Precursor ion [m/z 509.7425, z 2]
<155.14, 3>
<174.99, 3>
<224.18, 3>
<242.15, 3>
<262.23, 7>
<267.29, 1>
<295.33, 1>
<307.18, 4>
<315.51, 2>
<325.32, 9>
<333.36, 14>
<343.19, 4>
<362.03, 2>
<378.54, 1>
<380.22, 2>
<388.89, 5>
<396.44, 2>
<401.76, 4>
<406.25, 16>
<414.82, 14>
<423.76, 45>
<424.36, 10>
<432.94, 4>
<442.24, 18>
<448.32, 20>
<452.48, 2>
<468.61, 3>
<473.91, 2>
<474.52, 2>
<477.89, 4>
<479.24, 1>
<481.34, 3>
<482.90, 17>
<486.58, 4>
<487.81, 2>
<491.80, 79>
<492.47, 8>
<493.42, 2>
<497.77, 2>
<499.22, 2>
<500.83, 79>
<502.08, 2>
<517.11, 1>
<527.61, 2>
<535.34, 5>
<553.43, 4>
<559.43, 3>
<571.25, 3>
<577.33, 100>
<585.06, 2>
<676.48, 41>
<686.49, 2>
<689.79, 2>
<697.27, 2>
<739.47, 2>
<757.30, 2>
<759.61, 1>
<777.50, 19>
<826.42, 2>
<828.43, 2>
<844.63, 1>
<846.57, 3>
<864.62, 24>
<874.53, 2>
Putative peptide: GPSTVEDASR (99%)
Precursor error: -2.2 ppm | From protein: Dihydrolipoyllysine-residue succinyltransferase component of 2-oxoglutarate dehydrogenase complex (citM, Q1MAW6) | Protein's organism: Rhizobium johnstonii
Peak assignments: 262.23 -> y2, 333.36 -> y3, 448.32 -> y4, 577.33 -> y5, 676.48 -> y6, 777.50 -> y7, 864.62 -> y8, 432.94 -> y8 2+, 481.34 -> y9 2+, 155.14 -> b2, 242.15 -> b3, 343.19 -> b4, 442.24 -> b5, 571.25 -> b6, 559.43 -> y5-H2O, 846.57 -> y8-H2O, 423.76 -> y8-H2O 2+, 224.18 -> b3-H2O, 325.32 -> b4-H2O, 424.36 -> b5-H2O, 553.43 -> b6-H2O, 739.47 -> b8-H2O, 500.83 -> precursor-H2O 2+

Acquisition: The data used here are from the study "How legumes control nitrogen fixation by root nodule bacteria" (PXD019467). The biological material was derived from Rhizobium johnstonii 3841. Recorded for this sample: strain: 3841; material: bacterial cells (nodule bacteroids mixed with free-living cells); mix: unlabelled pea nodule bacteroids vs 15N-labelled free-living cells (AMS with succinate). The enzyme used for digestion was trypsin. Spectra from LTQ Orbitrap, fragmentation method CID. Expect fragment mass errors of up to 0.5 m/z.